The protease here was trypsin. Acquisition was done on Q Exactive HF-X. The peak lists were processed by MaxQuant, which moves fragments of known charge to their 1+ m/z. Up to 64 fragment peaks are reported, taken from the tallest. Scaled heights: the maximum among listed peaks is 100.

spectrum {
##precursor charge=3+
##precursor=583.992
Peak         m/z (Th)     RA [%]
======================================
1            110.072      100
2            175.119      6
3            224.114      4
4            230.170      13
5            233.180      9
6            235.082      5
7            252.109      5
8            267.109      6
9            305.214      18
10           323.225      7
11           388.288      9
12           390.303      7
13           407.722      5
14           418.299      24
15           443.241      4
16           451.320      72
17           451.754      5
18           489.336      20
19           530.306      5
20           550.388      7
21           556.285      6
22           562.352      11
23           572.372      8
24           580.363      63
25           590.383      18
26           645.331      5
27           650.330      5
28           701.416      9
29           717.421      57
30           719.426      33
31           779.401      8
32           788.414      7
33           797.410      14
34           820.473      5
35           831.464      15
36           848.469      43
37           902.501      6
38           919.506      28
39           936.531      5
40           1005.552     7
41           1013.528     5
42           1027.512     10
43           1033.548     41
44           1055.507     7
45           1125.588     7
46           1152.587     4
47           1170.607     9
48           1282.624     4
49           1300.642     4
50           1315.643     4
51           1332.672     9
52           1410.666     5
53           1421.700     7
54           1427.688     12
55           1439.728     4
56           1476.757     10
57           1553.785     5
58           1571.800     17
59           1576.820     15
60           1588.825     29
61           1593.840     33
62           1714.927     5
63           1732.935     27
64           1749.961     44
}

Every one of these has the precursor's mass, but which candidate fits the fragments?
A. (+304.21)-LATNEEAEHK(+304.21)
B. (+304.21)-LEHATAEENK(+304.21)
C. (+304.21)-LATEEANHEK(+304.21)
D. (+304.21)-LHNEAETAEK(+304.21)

Candidate C. Matched b and y fragment ions: 8 for A, 4 for B, 16 for C and 6 for D.

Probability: 99%
Identified fragments: 451.320 y1; 580.363 y2; 717.421 y3; 831.464 y4; 902.501 y5; 451.754 y5²⁺; 1332.672 y9; 418.299 b1; 489.336 b2; 590.383 b3; 719.426 b4; 848.469 b5; 919.506 b6; 1033.548 b7; 1170.607 b8; 650.330 b9²⁺; 562.352 y2-H2O; 407.722 y4-NH3²⁺; 443.241 y5-NH3²⁺; 1013.528 y6-H2O; 1315.643 y9-NH3; 572.372 b3-H2O; 701.416 b4-H2O; 1152.587 b8-H2O; 1282.624 b9-NH3; 390.303 a1; 820.473 a5; 1005.552 a7; 1749.961 parent; 224.114 int(NH-CO); 252.109 int(NH); 267.109 int(HE); 110.072 imm. H; 305.214 tag ion